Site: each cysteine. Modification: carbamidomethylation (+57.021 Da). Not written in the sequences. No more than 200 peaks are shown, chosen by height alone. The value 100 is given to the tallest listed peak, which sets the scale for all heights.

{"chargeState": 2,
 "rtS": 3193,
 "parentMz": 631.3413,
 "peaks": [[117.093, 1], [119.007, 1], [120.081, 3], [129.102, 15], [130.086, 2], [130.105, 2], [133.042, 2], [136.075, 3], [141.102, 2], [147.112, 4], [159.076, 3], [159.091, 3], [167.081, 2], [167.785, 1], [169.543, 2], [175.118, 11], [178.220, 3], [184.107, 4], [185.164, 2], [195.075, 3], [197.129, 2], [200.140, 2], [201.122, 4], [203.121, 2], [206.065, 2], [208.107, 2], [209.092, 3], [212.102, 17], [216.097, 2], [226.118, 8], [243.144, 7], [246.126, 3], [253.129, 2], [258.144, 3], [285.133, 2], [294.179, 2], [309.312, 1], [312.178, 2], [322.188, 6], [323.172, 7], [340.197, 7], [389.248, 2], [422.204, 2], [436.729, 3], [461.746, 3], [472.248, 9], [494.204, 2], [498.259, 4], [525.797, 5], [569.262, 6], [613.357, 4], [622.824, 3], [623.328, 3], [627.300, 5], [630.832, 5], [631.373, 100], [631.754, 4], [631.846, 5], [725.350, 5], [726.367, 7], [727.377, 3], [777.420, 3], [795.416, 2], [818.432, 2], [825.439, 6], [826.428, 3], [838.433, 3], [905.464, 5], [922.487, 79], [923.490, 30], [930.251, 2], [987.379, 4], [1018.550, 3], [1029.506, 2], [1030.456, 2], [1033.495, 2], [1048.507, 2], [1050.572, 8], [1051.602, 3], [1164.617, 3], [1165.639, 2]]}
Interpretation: PNKPVVEWHR
Match confidence: secure, 99%
Elemental formula: C58H88N18O14
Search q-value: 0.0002
Taxon: Homo sapiens
Neutral mass: 1260.668 Da
Peptide ends: one end was not made by the enzyme
Residues whose order the peaks leave open: none
Labelled peaks: 175.118 [y1], 312.178 [y2], 498.259 [y3], 627.300 [y4], 726.367 [y5], 825.439 [y6], 922.487 [y7], 461.746 [y7²⁺], 1050.572 [y8], 525.797 [y8²⁺], 1164.617 [y9], 212.102 [b2], 340.197 [b3], 905.464 [y7-NH3], 195.075 [b2-NH3], 322.188 [b3-H2O], 323.172 [b3-NH3], 184.107 [a2], 622.824 [precursor-NH3²⁺], 197.129 [int PV], 243.144 [int NK], 159.091 [imm. W], 623.328 [precursor-NH3²⁺+i], 923.490 [y7+i]

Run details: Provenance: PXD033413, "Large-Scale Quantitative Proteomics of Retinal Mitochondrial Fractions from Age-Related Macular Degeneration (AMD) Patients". Source species: Homo sapiens. Conditions of this sample: material: retinal pigment epithelium, organelle-enriched fraction; clinical group: early AMD (Minnesota Grading System stage 2). Digestion enzyme: trypsin. Instrument used: Orbitrap Fusion Lumos.